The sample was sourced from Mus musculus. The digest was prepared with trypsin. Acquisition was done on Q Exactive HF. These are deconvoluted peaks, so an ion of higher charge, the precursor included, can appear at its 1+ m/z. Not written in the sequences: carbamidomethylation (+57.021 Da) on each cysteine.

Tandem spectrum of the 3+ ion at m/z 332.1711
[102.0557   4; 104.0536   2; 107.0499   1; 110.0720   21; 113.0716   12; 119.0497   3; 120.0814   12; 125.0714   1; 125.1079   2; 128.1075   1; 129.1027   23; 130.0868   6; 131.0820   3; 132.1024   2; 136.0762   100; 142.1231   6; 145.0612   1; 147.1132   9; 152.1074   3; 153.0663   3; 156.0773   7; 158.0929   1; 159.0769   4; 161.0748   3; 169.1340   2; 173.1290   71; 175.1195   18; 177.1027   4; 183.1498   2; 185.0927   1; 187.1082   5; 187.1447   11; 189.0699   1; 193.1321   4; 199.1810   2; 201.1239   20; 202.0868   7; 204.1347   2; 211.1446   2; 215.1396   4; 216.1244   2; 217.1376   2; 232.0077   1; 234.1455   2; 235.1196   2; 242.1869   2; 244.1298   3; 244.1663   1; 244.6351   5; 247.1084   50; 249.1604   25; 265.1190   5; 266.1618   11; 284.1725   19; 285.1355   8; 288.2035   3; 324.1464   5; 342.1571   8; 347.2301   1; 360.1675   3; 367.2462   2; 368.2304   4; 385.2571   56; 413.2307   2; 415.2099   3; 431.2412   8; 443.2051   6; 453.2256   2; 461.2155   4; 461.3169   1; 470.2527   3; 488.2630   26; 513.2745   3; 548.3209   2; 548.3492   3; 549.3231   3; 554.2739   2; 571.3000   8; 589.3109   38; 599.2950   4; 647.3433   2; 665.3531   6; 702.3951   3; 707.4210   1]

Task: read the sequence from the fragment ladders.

The precursor appears at m/z 332.1711 with charge 3+; its neutral mass is 993.491 Da.

In the y series, reading runs from the C-terminus and begins at water plus a proton (19.018):
y1 147.1132: +128.0954 = K
y2 284.1725: +137.0593 = H
y3 431.2412: +147.0687 = F
y4 488.2630: +57.0218 = G
y5 589.3109: +101.0479 = T
y6 702.3951: +113.0842 = L/I
Subtract the last y ion from the whole peptide (MH+): 292.10 = a gap that fits E + Y (order open)

That gives [gap 292.10]LTGFHK; these steps do not settle the rest. Leu and Ile weigh the same, so both are written L.

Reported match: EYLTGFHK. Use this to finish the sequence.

EY accounts for the 292.10 gap (calc. 292.106).
Total: 993.492 Da calculated, 993.491 Da from the precursor.

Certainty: 0.99
Fragment assignments: 147.1132 [y(1)] | 284.1725 [y(2)] | 431.2412 [y(3)] | 216.1244 [y(3)^2+] | 488.2630 [y(4)] | 244.6351 [y(4)^2+] | 589.3109 [y(5)] | 702.3951 [y(6)] | 129.1027 [y(1)-H2O] | 130.0868 [y(1)-NH3] | 266.1618 [y(2)-H2O] | 413.2307 [y(3)-H2O] | 470.2527 [y(4)-H2O] | 571.3000 [y(5)-H2O] | 102.0557 [a(1)] | 265.1190 [a(2)] | 342.1571 [GFH internal] | 443.2051 [TGFH internal] | 110.0720 [Imm-H] | 120.0814 [Imm-F] | 136.0762 [Imm-Y]